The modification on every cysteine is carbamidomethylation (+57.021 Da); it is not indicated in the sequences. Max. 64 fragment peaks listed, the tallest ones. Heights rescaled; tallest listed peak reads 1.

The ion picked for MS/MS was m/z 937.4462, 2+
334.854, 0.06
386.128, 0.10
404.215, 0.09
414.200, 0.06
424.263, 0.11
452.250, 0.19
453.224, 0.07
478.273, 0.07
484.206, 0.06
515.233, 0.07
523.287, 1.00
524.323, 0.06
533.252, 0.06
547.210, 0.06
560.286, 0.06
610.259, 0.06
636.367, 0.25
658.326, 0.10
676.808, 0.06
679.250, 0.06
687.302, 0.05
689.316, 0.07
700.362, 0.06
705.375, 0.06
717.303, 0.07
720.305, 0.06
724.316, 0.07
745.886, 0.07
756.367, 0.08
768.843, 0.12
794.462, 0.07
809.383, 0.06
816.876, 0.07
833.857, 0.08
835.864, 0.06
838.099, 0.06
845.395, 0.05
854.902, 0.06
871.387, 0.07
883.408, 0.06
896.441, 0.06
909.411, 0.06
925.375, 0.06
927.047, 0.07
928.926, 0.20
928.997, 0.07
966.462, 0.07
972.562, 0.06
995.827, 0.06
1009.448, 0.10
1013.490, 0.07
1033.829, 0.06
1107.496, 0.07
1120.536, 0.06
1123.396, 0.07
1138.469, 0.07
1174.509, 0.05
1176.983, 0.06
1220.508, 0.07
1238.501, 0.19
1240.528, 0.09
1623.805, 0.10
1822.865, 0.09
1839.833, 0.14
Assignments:
* 404.215 = y3
* 414.200 = internal NAID
* 452.250 = b4
* 523.287 = b5
* 533.252 = y4
* 636.367 = b6
* 768.843 = y13++
* 816.876 = y14-NH3++
* 845.395 = y7-NH3
* 928.926 = precursor-NH3++
* 1009.448 = y8
* 1220.508 = y10-H2O
* 1238.501 = y10
Proposed peptide: [-17.0265]-QIINAIDNM[+15.9949]TDIEQEK (0.90)
PTMs: cyclisation to pyroglutamate on the N-terminus and oxidation on M9
Formula: C78H128N20O31S
Theoretical neutral mass: 1872.8775 Da
Error: +0.2 ppm
Share of listed intensity explained: 41%
Cleavages seen: 7 of 15
Organism: Escherichia coli
Order taken from the database: Q1-I3, D7-N8, M9-I12, Q14-K16

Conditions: The sample was taken from Escherichia coli. The sample: run type: fraction series; extract: tryptic digest, SCX StageTip fractionation; fraction: SCX fraction 2. The peptides come from proteins digested with trypsin. Run on timsTOF Pro.